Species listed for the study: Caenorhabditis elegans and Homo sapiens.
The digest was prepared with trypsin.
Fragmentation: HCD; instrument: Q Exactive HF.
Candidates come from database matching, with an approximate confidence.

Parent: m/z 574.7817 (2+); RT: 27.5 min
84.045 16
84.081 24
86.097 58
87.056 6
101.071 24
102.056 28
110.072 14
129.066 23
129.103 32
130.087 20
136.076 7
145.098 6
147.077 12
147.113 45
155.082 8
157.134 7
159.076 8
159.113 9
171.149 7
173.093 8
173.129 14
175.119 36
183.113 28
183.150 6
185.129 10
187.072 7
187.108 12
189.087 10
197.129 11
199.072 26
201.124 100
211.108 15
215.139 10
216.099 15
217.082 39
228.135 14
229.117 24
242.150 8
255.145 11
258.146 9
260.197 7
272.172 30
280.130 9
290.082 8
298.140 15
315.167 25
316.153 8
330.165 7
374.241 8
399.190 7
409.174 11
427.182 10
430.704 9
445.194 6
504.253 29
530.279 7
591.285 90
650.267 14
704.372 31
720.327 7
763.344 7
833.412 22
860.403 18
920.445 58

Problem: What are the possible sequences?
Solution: EVSEISGANSR
Certainty: 0.99

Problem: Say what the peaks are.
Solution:
y(1): 175.12
y(5): 504.25
y(6): 591.29
y(7): 704.37
y(8): 833.41
y(9): 920.45
b(2): 229.12
b(3): 316.15
b(4): 445.19
b(2)-H2O: 211.11
b(3)-H2O: 298.14
b(4)-H2O: 427.18
a(1): 102.06
a(2): 201.12
internal-GA-CO: 101.07
internal-GA: 129.07
internal-VS-CO: 159.11
internal-VS: 187.11
internal-SE-CO: 189.09
internal-SE-H2O: 199.07
internal-SGA: 216.10
internal-SE: 217.08
internal-ISG: 258.15
internal-SEI: 330.17
imm E-H2O: 84.05
imm L/I: 86.10
imm N: 87.06

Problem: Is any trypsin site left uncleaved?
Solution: No.

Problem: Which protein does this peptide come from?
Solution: Large ribosomal subunit protein eL19 (rpl-19, O02639, Caenorhabditis elegans), residues 28 to 38.